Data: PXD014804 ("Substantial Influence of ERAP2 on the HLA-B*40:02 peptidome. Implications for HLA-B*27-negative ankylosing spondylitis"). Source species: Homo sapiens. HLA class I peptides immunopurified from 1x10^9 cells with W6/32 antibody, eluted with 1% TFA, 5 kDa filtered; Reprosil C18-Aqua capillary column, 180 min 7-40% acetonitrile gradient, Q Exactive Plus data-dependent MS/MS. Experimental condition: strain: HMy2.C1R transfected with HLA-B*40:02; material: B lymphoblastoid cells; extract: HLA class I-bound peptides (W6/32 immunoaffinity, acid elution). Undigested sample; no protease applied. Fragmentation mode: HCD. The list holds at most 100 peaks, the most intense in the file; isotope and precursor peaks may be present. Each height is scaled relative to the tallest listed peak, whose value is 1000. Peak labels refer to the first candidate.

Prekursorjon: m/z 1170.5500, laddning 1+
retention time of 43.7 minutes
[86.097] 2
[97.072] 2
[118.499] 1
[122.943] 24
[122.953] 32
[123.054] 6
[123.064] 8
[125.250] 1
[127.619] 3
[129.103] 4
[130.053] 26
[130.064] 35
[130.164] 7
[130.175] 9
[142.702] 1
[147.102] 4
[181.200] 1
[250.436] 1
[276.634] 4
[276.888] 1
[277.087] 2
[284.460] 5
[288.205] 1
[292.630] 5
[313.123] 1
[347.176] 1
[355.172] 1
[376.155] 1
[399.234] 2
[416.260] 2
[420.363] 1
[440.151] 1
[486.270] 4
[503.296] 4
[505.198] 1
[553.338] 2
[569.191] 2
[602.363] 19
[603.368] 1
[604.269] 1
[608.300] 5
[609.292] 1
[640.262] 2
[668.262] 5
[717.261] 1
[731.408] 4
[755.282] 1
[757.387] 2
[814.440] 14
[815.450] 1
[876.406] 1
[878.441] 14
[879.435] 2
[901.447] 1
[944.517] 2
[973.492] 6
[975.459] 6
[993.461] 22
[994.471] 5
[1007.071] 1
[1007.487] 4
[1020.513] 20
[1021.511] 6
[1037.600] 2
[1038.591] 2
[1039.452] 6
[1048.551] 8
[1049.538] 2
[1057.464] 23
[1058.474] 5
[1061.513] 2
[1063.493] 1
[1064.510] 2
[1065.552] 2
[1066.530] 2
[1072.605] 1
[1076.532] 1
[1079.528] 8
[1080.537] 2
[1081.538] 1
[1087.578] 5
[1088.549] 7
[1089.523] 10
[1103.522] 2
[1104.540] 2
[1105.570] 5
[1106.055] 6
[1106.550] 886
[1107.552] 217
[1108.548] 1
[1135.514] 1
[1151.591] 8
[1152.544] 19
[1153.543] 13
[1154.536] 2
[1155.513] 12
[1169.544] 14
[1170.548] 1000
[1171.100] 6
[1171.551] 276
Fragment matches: 288.205 -> y(2) | 416.260 -> y(3) | 503.296 -> y(4) | 602.363 -> y(5) | 731.408 -> y(6) | 878.441 -> y(7) | 1007.487 -> y(8) | 440.151 -> b(3) | 569.191 -> b(4) | 668.262 -> b(5) | 755.282 -> b(6) | 1039.452 -> b(8) | 486.270 -> y(4)-NH3 | 814.440 -> y(7)-CH4SO | 975.459 -> b(8)-CH4SO | 640.262 -> a(5) | 1106.550 -> precursor-CH4SO | 1152.544 -> precursor-H2O | 1170.548 -> precursor | 86.097 -> L/I immonium | 603.368 -> y(5) iso1 | 815.450 -> y(7)-CH4SO iso1 | 1107.552 -> precursor-CH4SO iso1 | 1108.548 -> precursor-CH4SO iso2 | 1153.543 -> precursor-H2O iso1 | 1154.536 -> precursor-H2O iso2 | 1171.551 -> precursor iso1
Best match: YEM(ox)EVSQRL
Confidence: 90%
PTMs: oxidation on M3; Precursor error: +3.5 ppm; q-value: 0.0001; Precursor neutral mass: 1169.543 Da; Order not fixed by the main ion series: none